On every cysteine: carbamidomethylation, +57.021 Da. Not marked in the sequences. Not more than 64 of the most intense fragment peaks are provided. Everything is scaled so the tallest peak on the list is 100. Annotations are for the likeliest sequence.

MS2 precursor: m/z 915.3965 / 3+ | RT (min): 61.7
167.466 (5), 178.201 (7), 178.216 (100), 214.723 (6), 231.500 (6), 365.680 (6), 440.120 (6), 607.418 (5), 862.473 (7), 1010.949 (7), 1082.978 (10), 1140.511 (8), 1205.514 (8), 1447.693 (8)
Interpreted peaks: 1010.949: y16^2 | 1082.978: y18^2 | 1140.511: y19^2
Top candidate: TSFEDGSGECEVFCK(+114.04)NHPAPFSK
Confidence: tentative
Other contenders: TSFEDGSGECEVFCKNHPAPFSK(+114.04) [speculative]
Too few site-determining ions to place the modification firmly.
Neutral mass: 2743.168 Da

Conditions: Source species: Homo sapiens. Sample details: strain: HEK293T; material: cells; genotype: mysterin wild type overexpression; extract: K-ε-GG ubiquitin remnant peptide enrichment. Enzyme: trypsin. Precursors were fragmented using HCD; instrument: Orbitrap Fusion Lumos.